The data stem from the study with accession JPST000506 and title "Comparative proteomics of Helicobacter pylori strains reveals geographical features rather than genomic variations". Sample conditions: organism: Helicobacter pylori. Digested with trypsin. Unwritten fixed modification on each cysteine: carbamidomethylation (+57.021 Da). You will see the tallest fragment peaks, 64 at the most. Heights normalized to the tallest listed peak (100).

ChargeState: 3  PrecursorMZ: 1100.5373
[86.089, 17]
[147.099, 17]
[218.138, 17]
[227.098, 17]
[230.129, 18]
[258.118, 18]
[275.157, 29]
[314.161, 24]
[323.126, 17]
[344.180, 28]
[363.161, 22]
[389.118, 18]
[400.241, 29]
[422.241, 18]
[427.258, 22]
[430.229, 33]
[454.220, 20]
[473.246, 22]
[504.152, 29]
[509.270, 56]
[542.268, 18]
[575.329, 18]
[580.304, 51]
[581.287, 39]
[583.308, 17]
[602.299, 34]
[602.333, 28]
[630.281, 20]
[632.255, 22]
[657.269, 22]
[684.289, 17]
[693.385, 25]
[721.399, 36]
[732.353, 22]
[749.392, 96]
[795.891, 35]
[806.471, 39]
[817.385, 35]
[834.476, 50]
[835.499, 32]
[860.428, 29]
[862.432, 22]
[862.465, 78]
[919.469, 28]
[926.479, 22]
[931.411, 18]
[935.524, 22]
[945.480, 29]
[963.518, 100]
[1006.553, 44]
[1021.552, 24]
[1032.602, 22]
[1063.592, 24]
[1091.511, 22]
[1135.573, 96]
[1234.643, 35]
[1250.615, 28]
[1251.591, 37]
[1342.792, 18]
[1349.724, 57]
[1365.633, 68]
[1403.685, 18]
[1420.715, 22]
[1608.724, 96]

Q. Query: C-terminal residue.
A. K (lysine).

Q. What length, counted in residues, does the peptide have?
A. Length: 32 residues.

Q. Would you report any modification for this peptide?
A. No modification to report.

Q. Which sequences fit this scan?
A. RVSSATFITGDDDKDLASADDIEALIASFGAK (98%)

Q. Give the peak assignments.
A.
mz,ion
422.24,y4
509.27,y5
580.30,y6
693.39,y7
806.47,y8
1006.55,y10
1234.64,y12
1349.72,y13
1420.72,y14
430.23,b4
602.33,b6
749.39,b7
862.47,b8
963.52,b9
1135.57,b11
1250.62,b12
1365.63,b13
1608.72,b15
1403.69,y14-NH3
732.35,b7-NH3
945.48,b9-H2O
473.25,b9-H2O^2
795.89,b15-H2O^2
931.41,b18-H2O^2
721.40,a7
834.48,a8
935.52,a9
363.16,internal ASFG
427.26,internal IEAL

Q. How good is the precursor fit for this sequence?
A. theoretical_mz=1100.5474; error=-9.2 ppm.